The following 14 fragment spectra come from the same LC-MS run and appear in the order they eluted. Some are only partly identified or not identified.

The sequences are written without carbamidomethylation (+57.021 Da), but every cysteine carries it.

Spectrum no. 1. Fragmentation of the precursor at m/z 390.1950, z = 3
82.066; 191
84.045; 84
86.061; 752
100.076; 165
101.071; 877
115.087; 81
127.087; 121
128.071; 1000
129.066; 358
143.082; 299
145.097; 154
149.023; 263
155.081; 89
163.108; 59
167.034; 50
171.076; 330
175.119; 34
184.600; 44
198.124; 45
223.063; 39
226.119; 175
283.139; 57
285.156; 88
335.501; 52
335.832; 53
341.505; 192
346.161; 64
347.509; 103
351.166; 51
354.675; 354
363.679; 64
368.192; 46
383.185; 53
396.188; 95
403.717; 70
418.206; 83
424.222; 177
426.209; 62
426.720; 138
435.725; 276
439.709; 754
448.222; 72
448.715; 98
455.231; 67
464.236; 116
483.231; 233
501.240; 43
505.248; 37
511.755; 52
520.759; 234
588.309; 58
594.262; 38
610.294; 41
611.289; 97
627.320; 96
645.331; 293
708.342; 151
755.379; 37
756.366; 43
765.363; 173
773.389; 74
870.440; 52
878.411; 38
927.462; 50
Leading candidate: GAP(ox)GPQGP(ox)RGDK
Confidence in the match: 0.75
Runners-up: anything else (0.25)
Peak identities:
mz,ion
84.045,imm Q-NH3
101.071,a2
129.066,b2
283.139,int(GPQ)
347.509,y10³⁺
368.192,a5
396.188,b5
426.720,y8-H2O²⁺
435.725,y8²⁺
455.231,y9-H2O²⁺
464.236,y9²⁺
511.755,y10-H2O²⁺
520.759,y10²⁺
588.309,y5
627.320,y6-H2O
645.331,y6
755.379,y7-H2O
756.366,y7-NH3
773.389,y7
870.440,y8
927.462,y9

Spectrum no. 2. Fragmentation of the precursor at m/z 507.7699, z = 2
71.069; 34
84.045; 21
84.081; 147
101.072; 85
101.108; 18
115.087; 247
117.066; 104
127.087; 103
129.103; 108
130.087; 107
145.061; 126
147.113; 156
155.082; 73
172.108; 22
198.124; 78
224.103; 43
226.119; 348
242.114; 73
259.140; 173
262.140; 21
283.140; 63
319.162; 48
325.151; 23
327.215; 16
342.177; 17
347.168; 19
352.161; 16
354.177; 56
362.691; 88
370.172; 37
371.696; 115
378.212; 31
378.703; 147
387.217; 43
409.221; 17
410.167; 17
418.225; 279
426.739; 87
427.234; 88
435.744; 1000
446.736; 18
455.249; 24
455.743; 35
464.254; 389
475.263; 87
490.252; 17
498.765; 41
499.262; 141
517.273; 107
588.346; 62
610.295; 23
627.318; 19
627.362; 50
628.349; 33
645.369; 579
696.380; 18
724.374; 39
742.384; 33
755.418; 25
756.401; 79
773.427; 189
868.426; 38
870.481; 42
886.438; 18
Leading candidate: SGPQGIRGDK
Confidence in the match: 0.99
Peak identities:
mz,ion
84.045,imm Q-NH3
84.081,imm K-NH3
101.072,imm Q
101.108,imm K
117.066,a2
127.087,int(GP-CO)
129.103,y1-H2O
130.087,y1-NH3
145.061,b2
147.113,y1
155.082,int(GP)
198.124,int(PQ-CO)
224.103,b3-H2O
226.119,int(PQ)
242.114,b3
262.140,y2
283.140,int(GPQ)
319.162,y3
327.215,int(GIR)
342.177,a4
352.161,b4-H2O
370.172,b4
378.212,y7-H2O²⁺
378.703,y7-NH3²⁺
387.217,y7²⁺
410.167,b5-NH3
426.739,y8-H2O²⁺
427.234,y8-NH3²⁺
435.744,y8²⁺
455.249,y9-H2O²⁺
455.743,y9-NH3²⁺
464.254,y9²⁺
475.263,y4
498.765,p-H2O²⁺
499.262,p-NH3²⁺
588.346,y5
627.362,y6-H2O
645.369,y6
696.380,b7
755.418,y7-H2O
756.401,y7-NH3
773.427,y7
868.426,b9
870.481,y8

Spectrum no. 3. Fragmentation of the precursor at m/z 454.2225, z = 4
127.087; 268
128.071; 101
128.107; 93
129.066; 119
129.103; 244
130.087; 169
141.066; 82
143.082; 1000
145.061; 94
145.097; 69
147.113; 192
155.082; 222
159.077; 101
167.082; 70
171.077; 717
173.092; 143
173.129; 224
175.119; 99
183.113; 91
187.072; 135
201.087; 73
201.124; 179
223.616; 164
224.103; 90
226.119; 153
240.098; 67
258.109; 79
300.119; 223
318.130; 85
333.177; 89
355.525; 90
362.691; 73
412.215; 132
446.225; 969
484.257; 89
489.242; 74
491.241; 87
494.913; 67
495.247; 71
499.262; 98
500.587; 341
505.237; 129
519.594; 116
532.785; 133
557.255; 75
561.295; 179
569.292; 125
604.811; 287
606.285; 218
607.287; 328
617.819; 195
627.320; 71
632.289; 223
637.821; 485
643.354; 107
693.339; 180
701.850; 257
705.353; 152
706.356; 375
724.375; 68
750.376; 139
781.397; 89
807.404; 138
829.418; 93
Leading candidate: no peptide assigned

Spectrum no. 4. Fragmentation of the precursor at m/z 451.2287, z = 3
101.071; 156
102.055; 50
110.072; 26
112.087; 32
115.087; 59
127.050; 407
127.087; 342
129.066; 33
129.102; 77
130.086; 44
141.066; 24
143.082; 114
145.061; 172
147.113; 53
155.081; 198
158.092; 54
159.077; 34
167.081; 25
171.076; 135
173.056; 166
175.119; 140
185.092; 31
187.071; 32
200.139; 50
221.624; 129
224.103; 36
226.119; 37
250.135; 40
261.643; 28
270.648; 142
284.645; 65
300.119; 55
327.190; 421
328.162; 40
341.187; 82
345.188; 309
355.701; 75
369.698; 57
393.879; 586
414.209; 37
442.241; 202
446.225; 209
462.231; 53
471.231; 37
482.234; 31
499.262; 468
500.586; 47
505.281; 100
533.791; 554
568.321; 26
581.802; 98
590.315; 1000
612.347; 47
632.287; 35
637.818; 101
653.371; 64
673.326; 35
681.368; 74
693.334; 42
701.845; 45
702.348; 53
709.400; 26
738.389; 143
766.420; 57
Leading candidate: GDP(ox)GSRGPIGPP(ox)GR
Confidence in the match: 0.75
Runners-up: anything else (0.25)
Peak identities:
mz,ion
112.087,imm R-NH3
127.087,int(GP-CO)
143.082,int(P(ox)G-CO)
145.061,a2
155.081,int(GP)
158.092,y1-NH3
171.076,int(P(ox)G)
173.056,b2
175.119,y1
221.624,y4²⁺
250.135,y5²⁺
328.162,y3-NH3
345.188,y3
393.879,y12³⁺
414.209,int(P(ox)GSR)
442.241,y4
471.231,int(P(ox)GSRG)
482.234,y5-NH3
499.262,y5
505.281,y10²⁺
533.791,y11²⁺
581.802,y12-NH3²⁺
590.315,y12²⁺
612.347,y6
709.400,y7
766.420,y8

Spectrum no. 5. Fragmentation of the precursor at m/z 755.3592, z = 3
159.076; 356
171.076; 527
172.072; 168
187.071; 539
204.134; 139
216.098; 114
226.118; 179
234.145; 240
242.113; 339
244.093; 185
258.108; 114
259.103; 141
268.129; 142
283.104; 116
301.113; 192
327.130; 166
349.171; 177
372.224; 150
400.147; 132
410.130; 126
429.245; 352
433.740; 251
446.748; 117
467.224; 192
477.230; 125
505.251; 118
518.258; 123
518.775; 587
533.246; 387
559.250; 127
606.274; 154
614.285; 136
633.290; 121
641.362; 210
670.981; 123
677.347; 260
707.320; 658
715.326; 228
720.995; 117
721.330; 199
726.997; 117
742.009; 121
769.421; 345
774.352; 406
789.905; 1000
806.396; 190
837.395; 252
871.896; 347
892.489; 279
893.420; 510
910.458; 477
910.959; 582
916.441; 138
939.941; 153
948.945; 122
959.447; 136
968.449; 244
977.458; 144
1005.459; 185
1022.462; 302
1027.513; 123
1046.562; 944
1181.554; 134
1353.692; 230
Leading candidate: GENGSP(ox)GAPGAP(ox)GHPGPPGP(ox)VGPAGK
Confidence in the match: 0.20
Runners-up: GENGSP(ox)GAPGAP(ox)GHPGPP(ox)GPVGPAGK (0.15); anything else (0.65)
Same sequence; the site is what is uncertain.
Peak identities (top candidate):
mz,ion
159.076,a2
187.071,b2
204.134,y2
226.118,int(GAP)
242.113,int(P(ox)GA)
258.108,int(GSP(ox))
259.103,int(NGS)
268.129,int(PGP(ox))
283.104,b3-H2O
301.113,b3
372.224,y4
429.245,y5
446.748,y10²⁺
467.224,int(P(ox)GAPGA)
533.246,int(PGAP(ox)GH)
641.362,y7
677.347,y15²⁺
789.905,y18²⁺
892.489,y10
910.458,y21²⁺
910.959,y21²⁺ iso1
1022.462,b24-NH3²⁺
1046.562,y12
1353.692,y15

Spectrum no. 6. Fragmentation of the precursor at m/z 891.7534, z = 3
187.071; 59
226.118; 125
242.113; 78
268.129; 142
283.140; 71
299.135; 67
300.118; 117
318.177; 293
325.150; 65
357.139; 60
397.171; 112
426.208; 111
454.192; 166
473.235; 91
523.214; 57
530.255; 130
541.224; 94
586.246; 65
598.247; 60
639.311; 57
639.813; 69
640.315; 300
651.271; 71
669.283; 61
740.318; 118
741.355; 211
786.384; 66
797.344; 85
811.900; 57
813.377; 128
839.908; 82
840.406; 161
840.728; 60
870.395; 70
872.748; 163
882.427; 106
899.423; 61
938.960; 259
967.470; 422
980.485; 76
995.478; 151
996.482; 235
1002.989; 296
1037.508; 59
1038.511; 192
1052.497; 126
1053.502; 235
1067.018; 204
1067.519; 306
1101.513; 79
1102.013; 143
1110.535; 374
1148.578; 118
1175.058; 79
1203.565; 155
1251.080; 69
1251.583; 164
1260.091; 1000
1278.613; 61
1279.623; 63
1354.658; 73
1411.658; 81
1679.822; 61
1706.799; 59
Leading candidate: GPP(ox)GESGAAGPTGPIGSRGPSGP(ox)P(ox)GPDGNK
Confidence in the match: 0.70
Runners-up: anything else (0.30)
Peak identities:
mz,ion
187.071,int(GE)
226.118,int(AGP)
242.113,int(GPS)
268.129,b3
299.135,int(GPSG)
300.118,int(P(ox)GE)
318.177,y3
325.150,b4
397.171,int(PP(ox)GE)
454.192,b5
523.214,b6-H2O
530.255,y5
541.224,b6
598.247,b7
651.271,b8-H2O
669.283,b8
740.318,b9
797.344,b10
813.377,y8
839.908,y18²⁺
840.406,y18²⁺ iso1
870.395,y9
872.748,y29³⁺
938.960,y20²⁺
967.470,y21²⁺
1002.989,y22²⁺
1038.511,y23²⁺
1067.018,y24²⁺
1067.519,y24²⁺ iso1
1102.013,y25-NH3²⁺
1110.535,y25²⁺
1175.058,y26²⁺
1203.565,y27²⁺
1251.080,y28-H2O²⁺
1251.583,y28-NH3²⁺
1260.091,y28²⁺
1411.658,y15

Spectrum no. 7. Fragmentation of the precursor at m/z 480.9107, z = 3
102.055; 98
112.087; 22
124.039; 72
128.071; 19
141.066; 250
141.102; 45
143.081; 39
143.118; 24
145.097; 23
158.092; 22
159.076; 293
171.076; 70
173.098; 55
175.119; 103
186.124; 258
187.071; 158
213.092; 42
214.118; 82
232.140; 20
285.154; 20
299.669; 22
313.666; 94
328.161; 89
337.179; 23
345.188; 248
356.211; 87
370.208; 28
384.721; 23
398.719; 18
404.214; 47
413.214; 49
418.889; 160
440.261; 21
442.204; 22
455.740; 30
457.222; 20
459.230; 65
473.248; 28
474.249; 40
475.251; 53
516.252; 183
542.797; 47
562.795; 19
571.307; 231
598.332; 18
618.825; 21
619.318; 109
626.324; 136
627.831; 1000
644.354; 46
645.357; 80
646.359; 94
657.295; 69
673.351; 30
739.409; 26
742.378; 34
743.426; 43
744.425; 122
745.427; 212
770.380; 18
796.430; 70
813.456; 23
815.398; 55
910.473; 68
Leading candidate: GEP(ox)GLRGEIGNP(ox)GR
Confidence in the match: 0.85
Runners-up: anything else (0.15)
Peak identities:
mz,ion
102.055,imm E
112.087,imm R-NH3
143.081,int(P(ox)G-CO)
158.092,y1-NH3
159.076,a2
171.076,int(P(ox)G)
173.098,y3²⁺
175.119,y1
187.071,b2
232.140,y2
285.154,int(IGN)
313.666,b6²⁺
328.161,y3-NH3
345.188,y3
418.889,y12³⁺
440.261,int(P(ox)GLR)
442.204,y4-NH3
459.230,y4
516.252,y5
542.797,y10²⁺
562.795,y11-NH3²⁺
571.307,y11²⁺
598.332,a6
618.825,y12-H2O²⁺
619.318,y12-NH3²⁺
626.324,b6
627.831,y12²⁺
815.398,y8

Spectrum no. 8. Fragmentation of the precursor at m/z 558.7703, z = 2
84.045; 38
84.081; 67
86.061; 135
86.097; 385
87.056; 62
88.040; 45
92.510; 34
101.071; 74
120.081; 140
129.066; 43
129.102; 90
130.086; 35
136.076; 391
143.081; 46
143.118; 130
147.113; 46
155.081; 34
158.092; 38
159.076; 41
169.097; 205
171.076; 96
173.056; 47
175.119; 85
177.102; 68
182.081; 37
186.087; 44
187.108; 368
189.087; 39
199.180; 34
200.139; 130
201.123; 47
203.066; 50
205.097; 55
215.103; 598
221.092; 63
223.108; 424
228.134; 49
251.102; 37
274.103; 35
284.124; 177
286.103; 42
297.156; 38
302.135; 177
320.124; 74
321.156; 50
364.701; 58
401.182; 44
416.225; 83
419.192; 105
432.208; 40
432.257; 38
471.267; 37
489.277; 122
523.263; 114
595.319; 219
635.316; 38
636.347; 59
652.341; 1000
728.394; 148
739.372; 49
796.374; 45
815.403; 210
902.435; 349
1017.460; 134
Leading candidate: VDSYGGSLRY
Confidence in the match: 0.99
Peak identities:
mz,ion
86.097,imm L/I
88.040,imm D
136.076,imm Y
182.081,y1
187.108,a2
201.123,int(SL)
203.066,int(DS)
215.103,b2
221.092,int(YG)
223.108,int(SY-CO)
251.102,int(SY)
284.124,b3-H2O
302.135,b3
321.156,y2-NH3
595.319,y5
635.316,y6-NH3
652.341,y6
815.403,y7
902.435,y8
1017.460,y9

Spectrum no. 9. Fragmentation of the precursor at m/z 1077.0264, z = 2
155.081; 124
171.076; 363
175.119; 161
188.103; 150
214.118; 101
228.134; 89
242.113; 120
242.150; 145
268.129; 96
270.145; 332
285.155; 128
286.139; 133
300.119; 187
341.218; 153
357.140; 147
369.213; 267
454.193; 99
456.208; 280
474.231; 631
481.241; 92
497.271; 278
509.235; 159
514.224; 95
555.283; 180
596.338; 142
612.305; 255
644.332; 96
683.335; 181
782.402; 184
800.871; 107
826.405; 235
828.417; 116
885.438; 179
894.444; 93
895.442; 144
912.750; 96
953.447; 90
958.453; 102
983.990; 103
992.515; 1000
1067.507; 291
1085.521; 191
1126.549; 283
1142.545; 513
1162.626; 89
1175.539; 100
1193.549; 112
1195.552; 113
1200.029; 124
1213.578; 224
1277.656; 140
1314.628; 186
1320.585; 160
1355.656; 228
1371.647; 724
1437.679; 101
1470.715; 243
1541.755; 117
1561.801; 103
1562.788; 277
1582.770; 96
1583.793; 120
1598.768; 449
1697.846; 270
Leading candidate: GEP(ox)GVVGAVGTAGP(ox)SGPSGLP(ox)GER
Confidence in the match: 0.75
Runners-up: anything else (0.25)
Peak identities:
mz,ion
155.081,int(GP)
171.076,int(P(ox)G)
175.119,y1
228.134,int(VGA)
242.113,int(AGP(ox))
270.145,int(P(ox)GV)
285.155,int(GAVG)
300.119,b3
357.140,b4
369.213,int(P(ox)GVV)
456.208,b5
474.231,y4
497.271,int(P(ox)GVVGA)
644.332,y6
683.335,b8
782.402,b9
828.417,y8
885.438,y9
983.990,y22²⁺
1067.507,y11-H2O
1085.521,y11
1142.545,y12
1213.578,y13
1314.628,y14
1371.647,y15
1470.715,y16
1541.755,y17
1598.768,y18
1697.846,y19

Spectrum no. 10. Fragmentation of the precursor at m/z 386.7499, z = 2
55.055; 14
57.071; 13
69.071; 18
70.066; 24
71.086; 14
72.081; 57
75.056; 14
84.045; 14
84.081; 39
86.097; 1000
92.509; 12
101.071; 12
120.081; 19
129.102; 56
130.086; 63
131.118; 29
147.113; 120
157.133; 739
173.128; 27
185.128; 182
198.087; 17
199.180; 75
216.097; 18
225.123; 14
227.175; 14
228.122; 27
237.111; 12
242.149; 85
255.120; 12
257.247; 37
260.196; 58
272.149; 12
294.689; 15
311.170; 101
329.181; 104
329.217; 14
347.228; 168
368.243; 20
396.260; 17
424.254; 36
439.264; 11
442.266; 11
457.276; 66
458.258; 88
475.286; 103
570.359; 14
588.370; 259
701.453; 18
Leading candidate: ALIQSIK
Confidence in the match: 0.99
Peak identities:
mz,ion
84.045,imm Q-NH3
84.081,imm K-NH3
86.097,imm L/I
101.071,imm Q
129.102,y1-H2O
130.086,y1-NH3
147.113,y1
157.133,a2
185.128,b2
198.087,int(QS-H2O)
199.180,int(LI-CO)
216.097,int(QS)
227.175,int(LI)
242.149,int(IQ)
260.196,y2
294.689,y5²⁺
311.170,int(IQS-H2O)
329.181,int(IQS)
329.217,y3-H2O
347.228,y3
442.266,int(LIQS)
457.276,y4-H2O
458.258,y4-NH3
475.286,y4
570.359,y5-H2O
588.370,y5
701.453,y6

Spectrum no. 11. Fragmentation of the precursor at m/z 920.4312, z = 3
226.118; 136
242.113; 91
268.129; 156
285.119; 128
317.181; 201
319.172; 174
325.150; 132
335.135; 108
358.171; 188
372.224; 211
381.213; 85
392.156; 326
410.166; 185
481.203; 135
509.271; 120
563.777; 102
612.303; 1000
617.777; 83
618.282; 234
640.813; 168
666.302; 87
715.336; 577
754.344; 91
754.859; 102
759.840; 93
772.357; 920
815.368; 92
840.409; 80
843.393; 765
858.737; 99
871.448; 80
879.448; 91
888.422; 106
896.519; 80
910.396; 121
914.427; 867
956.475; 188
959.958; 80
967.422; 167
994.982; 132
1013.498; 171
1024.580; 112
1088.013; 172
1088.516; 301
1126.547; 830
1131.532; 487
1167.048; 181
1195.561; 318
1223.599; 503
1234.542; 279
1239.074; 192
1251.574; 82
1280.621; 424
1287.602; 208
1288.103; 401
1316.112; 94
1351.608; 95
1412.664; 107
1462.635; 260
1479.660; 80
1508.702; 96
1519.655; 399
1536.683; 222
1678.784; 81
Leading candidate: QGPSGASGERGPP(ox)GPMGPP(ox)GLAGPP(ox)GESGR
Confidence in the match: 0.70
Runners-up: anything else (0.30)
Peak identities:
mz,ion
226.118,int(AGP)
242.113,int(GPS)
268.129,int(GPP(ox))
319.172,y3
325.150,int(GPP(ox)G)
358.171,y7²⁺
381.213,int(PP(ox)GL)
410.166,b5-NH3
481.203,b6-NH3
509.271,int(PP(ox)GLAG)
563.777,y12²⁺
612.303,y13²⁺
617.777,b14-NH3²⁺
618.282,y6
640.813,y14²⁺
666.302,b15-NH3²⁺
715.336,y7
754.344,y8-H2O
754.859,y16²⁺
759.840,b17-H2O²⁺
772.357,y8
843.393,y9
858.737,y28³⁺
888.422,y19²⁺
910.396,b10-NH3
914.427,p-H2O³⁺
956.475,y10
967.422,b11-NH3
994.982,y21²⁺
1013.498,y11
1088.013,y23²⁺
1088.516,y23²⁺ iso1
1126.547,y12
1131.532,y24²⁺
1167.048,y25²⁺
1195.561,y26²⁺
1223.599,y13
1234.542,b14-NH3
1239.074,y27²⁺
1251.574,b14
1280.621,y14
1287.602,y28²⁺
1288.103,y28²⁺ iso1
1316.112,y29²⁺
1462.635,b16-NH3
1479.660,b16
1508.702,y16
1519.655,b17-NH3
1536.683,b17
1678.784,y18

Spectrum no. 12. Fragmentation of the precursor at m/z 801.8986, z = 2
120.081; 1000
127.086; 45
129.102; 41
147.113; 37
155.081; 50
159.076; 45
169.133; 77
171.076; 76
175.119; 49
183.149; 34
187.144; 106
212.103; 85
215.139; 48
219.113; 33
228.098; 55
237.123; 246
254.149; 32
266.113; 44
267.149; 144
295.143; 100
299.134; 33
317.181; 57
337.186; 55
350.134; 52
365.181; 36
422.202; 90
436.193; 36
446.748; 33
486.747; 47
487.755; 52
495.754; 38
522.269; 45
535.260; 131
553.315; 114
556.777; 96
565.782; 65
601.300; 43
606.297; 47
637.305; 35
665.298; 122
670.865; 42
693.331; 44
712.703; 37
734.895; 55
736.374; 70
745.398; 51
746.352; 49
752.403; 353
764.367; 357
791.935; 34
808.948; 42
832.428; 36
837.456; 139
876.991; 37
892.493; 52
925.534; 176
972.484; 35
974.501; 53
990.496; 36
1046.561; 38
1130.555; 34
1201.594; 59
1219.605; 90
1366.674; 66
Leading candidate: ASAPNSHVPLSSAFFA
Confidence in the match: 0.85
Runners-up: anything else (0.15)
Peak identities:
mz,ion
120.081,imm F
159.076,b2
212.103,b3-H2O
219.113,y2-H2O
237.123,y2
267.149,int(FF-CO)
295.143,int(FF)
299.134,int(PNS)
436.193,int(PNSH)
487.755,b10²⁺
522.269,b11-H2O²⁺
535.260,int(PNSHV)
565.782,b12-H2O²⁺
601.300,b13-H2O²⁺
637.305,a7
665.298,b7
736.374,a8
746.352,b8-H2O
764.367,b8
974.501,b10
1130.555,b12-H2O
1201.594,b13-H2O
1219.605,b13
1366.674,b14

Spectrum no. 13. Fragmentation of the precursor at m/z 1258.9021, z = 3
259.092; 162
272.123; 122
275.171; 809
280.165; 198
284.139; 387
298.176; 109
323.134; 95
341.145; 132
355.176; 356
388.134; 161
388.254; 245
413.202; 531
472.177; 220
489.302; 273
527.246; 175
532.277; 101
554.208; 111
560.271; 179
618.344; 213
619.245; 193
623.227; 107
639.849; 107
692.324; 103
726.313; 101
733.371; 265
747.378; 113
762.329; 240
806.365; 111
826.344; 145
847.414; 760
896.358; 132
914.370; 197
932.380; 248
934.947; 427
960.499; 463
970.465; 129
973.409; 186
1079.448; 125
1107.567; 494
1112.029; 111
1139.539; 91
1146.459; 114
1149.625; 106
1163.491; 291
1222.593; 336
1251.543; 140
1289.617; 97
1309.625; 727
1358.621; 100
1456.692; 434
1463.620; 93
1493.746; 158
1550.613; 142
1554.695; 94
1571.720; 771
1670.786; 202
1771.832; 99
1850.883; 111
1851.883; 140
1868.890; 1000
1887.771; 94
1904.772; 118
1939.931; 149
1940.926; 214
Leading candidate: EEEPSSSSVFNQNDPWAPTVDFSDFINN(deam)ETIAGK isolated at M+2
Confidence in the match: 0.90
Peak identities:
mz,ion
259.092,b2
272.123,int(PSS)
275.171,y3
280.165,int(PTV-H2O)
284.139,int(PW)
298.176,int(PTV)
355.176,int(PWA)
388.134,b3
388.254,y4
413.202,int(PTVD)
472.177,int(NQND)
489.302,y5
554.208,b5-H2O
560.271,int(PTVDF)
618.344,y6
733.371,y7
847.414,y8
914.370,b9-H2O
932.380,b9
934.947,y17²⁺
960.499,y9
970.465,y18²⁺
1079.448,b10
1107.567,y10
1112.029,y20²⁺
1222.593,y11
1309.625,y12
1456.692,y13
1550.613,b14
1554.695,y14-NH3
1571.720,y14
1670.786,y15
1771.832,y16
1850.883,y17-H2O
1851.883,y17-H2O iso1
1868.890,y17
1887.771,b17-NH3
1939.931,y18
1940.926,y18 iso1

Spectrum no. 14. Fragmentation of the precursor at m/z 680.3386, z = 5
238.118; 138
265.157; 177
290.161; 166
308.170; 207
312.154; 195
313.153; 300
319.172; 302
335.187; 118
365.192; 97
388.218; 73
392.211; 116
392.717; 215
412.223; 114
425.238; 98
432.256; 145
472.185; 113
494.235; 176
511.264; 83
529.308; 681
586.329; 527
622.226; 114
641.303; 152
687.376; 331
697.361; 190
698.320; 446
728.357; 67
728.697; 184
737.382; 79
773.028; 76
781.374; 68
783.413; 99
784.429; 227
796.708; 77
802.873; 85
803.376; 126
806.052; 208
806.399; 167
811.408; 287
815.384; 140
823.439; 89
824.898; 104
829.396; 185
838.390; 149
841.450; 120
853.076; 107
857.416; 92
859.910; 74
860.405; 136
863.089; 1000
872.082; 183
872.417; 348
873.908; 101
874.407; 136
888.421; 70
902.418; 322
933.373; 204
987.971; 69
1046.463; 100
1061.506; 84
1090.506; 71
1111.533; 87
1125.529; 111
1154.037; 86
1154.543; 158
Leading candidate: GLHGEFGLP(ox)GPAGP(ox)RGERGPP(ox)GESGAAGPTGPIGSR
Confidence in the match: 0.10
Runners-up: GLHGEFGLP(ox)GPAGPRGERGP(ox)P(ox)GESGAAGPTGPIGSR (0.10); GLHGEFGLP(ox)GP(ox)AGPRGERGPP(ox)GESGAAGPTGPIGSR (0.10); anything else (0.70)
Same sequence; the site is what is uncertain.
Peak identities (top candidate):
mz,ion
265.157,y5²⁺
290.161,b3-H2O
308.170,b3
319.172,y3
335.187,y7-H2O²⁺
365.192,b4
392.717,y8²⁺
412.223,y9-H2O²⁺
432.256,y4
494.235,b5
529.308,y5
586.329,y6
641.303,b6
687.376,y7
698.320,b7
783.413,a8
784.429,y8
806.399,y26³⁺
811.408,b8
823.439,y9-H2O
829.396,b26³⁺
841.450,y9
853.076,b27³⁺
863.089,y28³⁺
872.082,b28³⁺
872.417,b28³⁺ iso1

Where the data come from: Sample organism: Homo sapiens. The sample: material: normal distant gastric mucosa ECM (decellularized); clinical group: gastric adenocarcinoma patient. Proteolysis: trypsin. Spectra from Q Exactive, fragmentation method HCD.